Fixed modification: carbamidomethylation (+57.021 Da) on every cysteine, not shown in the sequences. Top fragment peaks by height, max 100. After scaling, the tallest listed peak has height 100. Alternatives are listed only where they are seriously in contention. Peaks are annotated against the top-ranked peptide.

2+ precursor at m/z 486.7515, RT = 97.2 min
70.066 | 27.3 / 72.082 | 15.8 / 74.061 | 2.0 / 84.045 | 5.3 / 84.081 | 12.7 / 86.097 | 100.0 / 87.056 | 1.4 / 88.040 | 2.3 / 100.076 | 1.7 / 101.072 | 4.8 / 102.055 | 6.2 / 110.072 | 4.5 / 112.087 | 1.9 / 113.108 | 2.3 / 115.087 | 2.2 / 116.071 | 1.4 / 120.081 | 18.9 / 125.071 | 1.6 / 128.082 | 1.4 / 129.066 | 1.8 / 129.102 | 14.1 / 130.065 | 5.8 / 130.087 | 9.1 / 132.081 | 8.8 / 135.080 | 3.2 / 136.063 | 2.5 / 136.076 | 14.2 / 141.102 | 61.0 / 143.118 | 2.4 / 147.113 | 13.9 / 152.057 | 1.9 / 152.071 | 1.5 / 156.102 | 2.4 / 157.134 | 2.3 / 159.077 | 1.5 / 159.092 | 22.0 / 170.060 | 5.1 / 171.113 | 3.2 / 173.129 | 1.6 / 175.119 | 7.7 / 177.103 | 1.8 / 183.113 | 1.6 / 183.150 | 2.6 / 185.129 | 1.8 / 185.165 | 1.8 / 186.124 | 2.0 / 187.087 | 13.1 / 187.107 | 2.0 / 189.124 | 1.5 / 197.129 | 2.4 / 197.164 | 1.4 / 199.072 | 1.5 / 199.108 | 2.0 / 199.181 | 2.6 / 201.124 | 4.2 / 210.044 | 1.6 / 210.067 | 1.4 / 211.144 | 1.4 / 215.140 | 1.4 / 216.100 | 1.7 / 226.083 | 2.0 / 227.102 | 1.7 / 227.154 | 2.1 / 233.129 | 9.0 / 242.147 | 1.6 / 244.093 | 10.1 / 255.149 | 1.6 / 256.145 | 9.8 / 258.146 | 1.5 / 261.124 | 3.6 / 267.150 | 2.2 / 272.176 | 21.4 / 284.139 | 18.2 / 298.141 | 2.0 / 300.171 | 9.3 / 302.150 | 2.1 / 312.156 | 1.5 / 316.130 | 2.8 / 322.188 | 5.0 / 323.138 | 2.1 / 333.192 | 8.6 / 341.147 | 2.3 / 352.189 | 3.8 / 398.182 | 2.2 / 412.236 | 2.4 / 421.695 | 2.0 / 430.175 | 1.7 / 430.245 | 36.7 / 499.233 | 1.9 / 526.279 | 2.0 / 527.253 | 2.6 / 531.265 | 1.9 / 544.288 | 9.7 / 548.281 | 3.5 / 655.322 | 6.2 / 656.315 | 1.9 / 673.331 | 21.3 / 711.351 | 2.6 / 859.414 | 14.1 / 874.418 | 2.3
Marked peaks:
ion	m/z
y1 +K	147.11
y2 +W	333.19
y3 +P	430.25
y4 +N	544.29
y5 +E	673.33
y6 +W	859.41
b2 +LW	300.17
y1-H2O	129.10
y1-NH3	130.09
y3-H2O	412.24
y4-H2O	526.28
y5-H2O	655.32
y6-NH3++	421.70
a2	272.18
internal EN-CO	216.10
internal EN-H2O	226.08
internal EN	244.09
internal PW-CO	256.15
internal PW	284.14
internal WE	316.13
internal ENP-H2O	323.14
internal ENP	341.15
internal NPW	398.18
internal WEN	430.18
imm P	70.07
imm E-H2O	84.05
imm K-NH3	84.08
imm L/I	86.10
imm N	87.06
imm E	102.06
imm W	159.09
Best match: LWENPWK - confident, 99%
Monoisotopic mass: 971.4865 Da; Explained intensity: 58%; Bond coverage: 6 of 6; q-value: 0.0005; From protein: Large ribosomal subunit protein mL49 (mrpl-49, Q21939); Location: 30-36; Taxon: Caenorhabditis elegans; Neutral mass: 971.488 Da; Stretches of unproven order: none

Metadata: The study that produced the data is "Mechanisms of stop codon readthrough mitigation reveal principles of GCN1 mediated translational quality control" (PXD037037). Species listed for the study: Caenorhabditis elegans and Homo sapiens. Digestion protease: trypsin. Note that the data were acquired on Q Exactive HF with HCD fragmentation.